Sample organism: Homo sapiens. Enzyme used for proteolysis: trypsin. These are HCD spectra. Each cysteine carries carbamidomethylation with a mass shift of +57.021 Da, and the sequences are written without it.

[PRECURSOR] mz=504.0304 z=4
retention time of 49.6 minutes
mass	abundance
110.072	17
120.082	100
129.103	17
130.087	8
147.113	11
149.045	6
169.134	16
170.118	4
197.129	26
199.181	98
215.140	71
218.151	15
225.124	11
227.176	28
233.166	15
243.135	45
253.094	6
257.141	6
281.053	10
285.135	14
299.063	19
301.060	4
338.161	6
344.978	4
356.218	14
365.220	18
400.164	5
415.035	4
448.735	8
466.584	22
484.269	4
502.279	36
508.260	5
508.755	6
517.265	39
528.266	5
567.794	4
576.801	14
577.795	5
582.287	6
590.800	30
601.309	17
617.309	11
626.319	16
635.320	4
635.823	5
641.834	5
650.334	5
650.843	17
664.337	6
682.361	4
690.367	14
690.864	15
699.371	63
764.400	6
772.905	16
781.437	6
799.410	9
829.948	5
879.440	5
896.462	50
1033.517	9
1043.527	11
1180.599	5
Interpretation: LLELFPVNRQSVDHFAK
Assignment confidence: 99%
Modified residues: none
Elemental formula: C93H145N25O25
Precursor error: +4.0 ppm
Matched intensity: 69%
Bond coverage: 11 of 16
Species: Homo sapiens
Neutral mass: 2012.092 Da
Marked peaks: imm. F 120.082, a2 199.181, int LE-28 215.140, y12^2 699.371, int LE 243.135, y4 502.279, b2 227.176, int PV 197.129, y12^3 466.584, y3 365.220, y11^2 650.843, imm. H 110.072, y10^2 601.309, y1-18 129.103, int PV-28 169.134, y13^2 772.905, y12-17^2 690.864, y2 218.151, y12-18^2 690.367, int HF 285.135, b3 356.218, y5 617.309, y1 147.113, int LE-18 225.124, y1-17 130.087, int HF-28 257.141, int DH 253.094, int DHF 400.164, y11-18^2 641.834, y4-18 484.269, int PVNRQS 682.361